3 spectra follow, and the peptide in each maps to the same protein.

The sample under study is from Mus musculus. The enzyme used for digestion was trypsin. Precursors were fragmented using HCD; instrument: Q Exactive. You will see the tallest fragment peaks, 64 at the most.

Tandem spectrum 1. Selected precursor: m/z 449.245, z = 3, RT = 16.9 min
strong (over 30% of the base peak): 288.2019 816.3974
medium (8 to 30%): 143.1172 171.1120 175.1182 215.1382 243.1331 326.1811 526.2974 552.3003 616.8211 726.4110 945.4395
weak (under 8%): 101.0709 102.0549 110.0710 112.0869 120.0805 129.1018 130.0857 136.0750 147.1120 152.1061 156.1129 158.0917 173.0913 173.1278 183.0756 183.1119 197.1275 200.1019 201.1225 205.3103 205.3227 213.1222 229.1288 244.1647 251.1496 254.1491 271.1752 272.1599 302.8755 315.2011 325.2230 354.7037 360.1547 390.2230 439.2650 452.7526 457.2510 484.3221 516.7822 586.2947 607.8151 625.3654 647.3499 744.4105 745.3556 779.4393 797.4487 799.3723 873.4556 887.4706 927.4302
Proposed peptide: LEAQTRPFDIR (confidence 0.99)
What each peak is: y1 = 175.1182, y2 = 288.2019, y5 = 647.3499, y7²⁺ = 452.7526, y8²⁺ = 516.7822, y9²⁺ = 552.3003, y10²⁺ = 616.8211, b2 = 243.1331, y1-NH3 = 158.0917, y2-NH3 = 271.1752, y7-NH3 = 887.4706, y10-H2O²⁺ = 607.8151, a2 = 215.1382, AQ internal = 200.1019, PFD internal = 360.1547, AQTR internal = 457.2510, immonium Q = 101.0709, immonium E = 102.0549, immonium R-NH3 = 112.0869, immonium F = 120.0805

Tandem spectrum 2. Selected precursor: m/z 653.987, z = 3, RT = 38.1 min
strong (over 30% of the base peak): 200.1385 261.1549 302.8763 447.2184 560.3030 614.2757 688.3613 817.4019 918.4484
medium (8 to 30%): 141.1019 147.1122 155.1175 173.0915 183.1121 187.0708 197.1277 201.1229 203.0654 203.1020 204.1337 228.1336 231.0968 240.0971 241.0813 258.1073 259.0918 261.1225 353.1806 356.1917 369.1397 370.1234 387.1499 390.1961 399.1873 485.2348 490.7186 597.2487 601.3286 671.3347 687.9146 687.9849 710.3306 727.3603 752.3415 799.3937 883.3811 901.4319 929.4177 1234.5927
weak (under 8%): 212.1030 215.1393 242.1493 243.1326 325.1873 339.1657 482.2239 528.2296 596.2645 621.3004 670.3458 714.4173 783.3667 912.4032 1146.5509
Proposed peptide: NLQEEISDLTEQLGEGGK (confidence 0.99)
What each peak is: y1 = 147.1122, y2 = 204.1337, y3 = 261.1549, y4 = 390.1961, y5 = 447.2184, y6 = 560.3030, y7 = 688.3613, y8 = 817.4019, y9 = 918.4484, y11 = 1146.5509, b2 = 228.1336, b3 = 356.1917, b4 = 485.2348, b5 = 614.2757, b6 = 727.3603, b8 = 929.4177, y7-H2O = 670.3458, y7-NH3 = 671.3347, y8-H2O = 799.3937, b3-NH3 = 339.1657, b5-H2O = 596.2645, b5-NH3 = 597.2487, b6-NH3 = 710.3306, a2 = 200.1385, IS-H2O internal = 183.1121, GE internal = 187.0708, LT-H2O internal = 197.1277, IS internal = 201.1229, SD internal = 203.0654, TE-CO internal = 203.1020, LT internal = 215.1393, TE internal = 231.0968, QE-H2O internal = 240.0971, EE-H2O internal = 241.0813, LQ internal = 242.1493, EI internal = 243.1326, QE internal = 258.1073, EE internal = 259.0918, QEE-H2O internal = 369.1397, QEE internal = 387.1499

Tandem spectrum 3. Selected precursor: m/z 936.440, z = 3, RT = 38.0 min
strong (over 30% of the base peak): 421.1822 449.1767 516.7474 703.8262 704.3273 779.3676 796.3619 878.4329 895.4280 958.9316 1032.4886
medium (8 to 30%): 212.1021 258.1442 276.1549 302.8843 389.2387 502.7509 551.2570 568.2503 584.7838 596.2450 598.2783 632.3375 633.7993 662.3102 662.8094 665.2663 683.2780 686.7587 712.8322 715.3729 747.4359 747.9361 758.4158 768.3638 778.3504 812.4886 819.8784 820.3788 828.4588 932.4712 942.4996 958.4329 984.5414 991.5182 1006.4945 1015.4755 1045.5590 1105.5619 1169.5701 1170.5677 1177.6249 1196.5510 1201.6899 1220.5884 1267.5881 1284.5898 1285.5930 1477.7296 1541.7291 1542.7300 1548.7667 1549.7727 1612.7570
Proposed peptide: (-17.03)-QEAHFSLVHYAGTVDYNIM(+15.99)GWLEK (confidence 0.99)
What each peak is: y2 = 276.1549, y3 = 389.2387, y5 = 632.3375, y6 = 779.3676, y8 = 1006.4945, y9 = 1169.5701, y10 = 1284.5898, y13 = 1541.7291, y14 = 1612.7570, b4 = 449.1767, b5 = 596.2450, b6 = 683.2780, b7 = 796.3619, b8 = 895.4280, b9 = 1032.4886, b9²⁺ = 516.7474, b10²⁺ = 598.2783, b11²⁺ = 633.7993, b12²⁺ = 662.3102, b13²⁺ = 712.8322, b15²⁺ = 819.8784, b17²⁺ = 958.4329, y2-H2O = 258.1442, y6-CH4SO = 715.3729, y7-CH4SO = 828.4588, y8-CH4SO = 942.4996, y9-CH4SO = 1105.5619, y10-CH4SO = 1220.5884, y13-CH4SO = 1477.7296, y14-CH4SO = 1548.7667, b6-H2O = 665.2663, b7-H2O = 778.3504, b13-H2O²⁺ = 703.8262, a4 = 421.1822, a5 = 568.2503, a7 = 768.3638, b12²⁺ 13C = 662.8094, b13-H2O²⁺ 13C = 704.3273, b15²⁺ 13C = 820.3788, b17²⁺ 13C = 958.9316, y9 13C = 1170.5677, y10 13C = 1285.5930, y13 13C = 1542.7300, y14-CH4SO 13C = 1549.7727

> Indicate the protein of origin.
Myosin-6 (Myh6, Q02566).